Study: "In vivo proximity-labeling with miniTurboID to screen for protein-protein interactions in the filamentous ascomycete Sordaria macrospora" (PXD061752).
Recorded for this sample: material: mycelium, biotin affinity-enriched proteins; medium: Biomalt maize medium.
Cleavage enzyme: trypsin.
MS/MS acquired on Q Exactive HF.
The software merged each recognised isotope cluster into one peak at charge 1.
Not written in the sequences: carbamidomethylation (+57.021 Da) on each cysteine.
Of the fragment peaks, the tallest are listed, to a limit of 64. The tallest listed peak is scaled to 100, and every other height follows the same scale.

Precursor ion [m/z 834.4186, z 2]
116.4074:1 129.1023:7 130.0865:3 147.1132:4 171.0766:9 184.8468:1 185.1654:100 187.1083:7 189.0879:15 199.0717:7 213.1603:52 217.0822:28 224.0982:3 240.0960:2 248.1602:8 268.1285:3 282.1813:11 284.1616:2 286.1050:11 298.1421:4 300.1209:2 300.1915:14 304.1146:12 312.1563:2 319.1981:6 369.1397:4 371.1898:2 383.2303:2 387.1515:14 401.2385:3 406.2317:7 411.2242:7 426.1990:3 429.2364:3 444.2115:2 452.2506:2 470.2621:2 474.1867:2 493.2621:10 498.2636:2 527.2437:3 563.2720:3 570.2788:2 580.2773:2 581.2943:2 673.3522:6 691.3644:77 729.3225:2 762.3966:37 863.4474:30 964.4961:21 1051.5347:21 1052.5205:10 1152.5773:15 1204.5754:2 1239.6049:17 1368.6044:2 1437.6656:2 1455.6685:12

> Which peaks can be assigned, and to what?
y1 147.1132, y2 248.1602, y3 319.1981, y4 406.2317, y5 493.2621, y7 691.3644, y8 762.3966, y9 863.4474, y10 964.4961, y11 1051.5347, y12 1152.5773, y13 1239.6049, y15 1455.6685, b2 213.1603, b3 300.1915, b4 429.2364, y1-H2O 129.1023, y1-NH3 130.0865, y7-H2O 673.3522, y15-H2O 1437.6656, b3-H2O 282.1813, b4-H2O 411.2242, b5-H2O 498.2636, a2 185.1654, a4 401.2385, internal ST-H2O 171.0766, internal VS 187.1083, internal ST 189.0879, internal SE-H2O 199.0717, internal SE 217.0822, internal SES-H2O 286.1050, internal SES 304.1146, internal PTSSA 444.2115

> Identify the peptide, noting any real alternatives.
IVSESTSTTAPTSSATK [high, 99%]

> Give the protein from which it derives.
Uncharacterized protein (SMACR_01282, A0A8S8ZXI4), residues 597 to 613.

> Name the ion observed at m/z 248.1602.
At m/z 248.1602 the ion is y2, which denotes the last 2 residues (TK), charge 1+.

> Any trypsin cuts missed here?
Zero.